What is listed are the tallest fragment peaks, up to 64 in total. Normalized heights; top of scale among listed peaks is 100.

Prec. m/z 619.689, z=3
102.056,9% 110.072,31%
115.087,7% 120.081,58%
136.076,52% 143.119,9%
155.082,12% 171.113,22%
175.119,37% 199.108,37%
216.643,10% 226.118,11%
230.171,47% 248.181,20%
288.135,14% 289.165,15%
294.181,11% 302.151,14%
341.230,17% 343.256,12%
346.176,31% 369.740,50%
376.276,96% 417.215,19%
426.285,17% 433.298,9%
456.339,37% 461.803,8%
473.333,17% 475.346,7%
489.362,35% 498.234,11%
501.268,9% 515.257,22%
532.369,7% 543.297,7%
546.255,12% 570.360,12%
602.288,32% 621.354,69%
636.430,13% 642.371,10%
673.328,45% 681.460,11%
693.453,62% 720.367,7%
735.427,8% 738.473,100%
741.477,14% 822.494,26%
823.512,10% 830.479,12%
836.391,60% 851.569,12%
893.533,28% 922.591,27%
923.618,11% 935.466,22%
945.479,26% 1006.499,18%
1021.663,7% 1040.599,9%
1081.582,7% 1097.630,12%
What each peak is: 175.119 is y1 +R; 289.165 is y2 +N; 515.257 is y4 +PE; 602.288 is y5 +S; 673.328 is y6 +A; 836.391 is y7 +Y; 935.466 is y8 +V; 1006.499 is y9 +A; 343.256 is b1 +[TMT6plex]-L; 456.339 is b2 +L; 681.460 is b4 +PQ; 738.473 is b5 +G; 851.569 is b6 +L; 922.591 is b7 +A; 1021.663 is b8 +V; 498.234 is y4-NH3; 102.056 is imm. E; 136.076 is imm. Y; 230.171 is tag ion
Ranked matches:
- [TMT6plex]-LLPQGLAVYASPENR | high
PTMs: a TMT 6/10/11-plex tag on the N-terminus
Formula: C81[13C]4H138N21[15N]O24
Monoisotopic mass: 1856.0359 Da
Explained intensity: 38%
Bond coverage: 12 of 14
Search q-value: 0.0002
Neutral mass: 1856.045 Da
Stretches of unproven order: P3-Q4, P12-E13

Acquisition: Sample: Rattus norvegicus. Enzyme used for proteolysis: trypsin. Fragmentation was carried out by HCD, with Q Exactive HF as the instrument.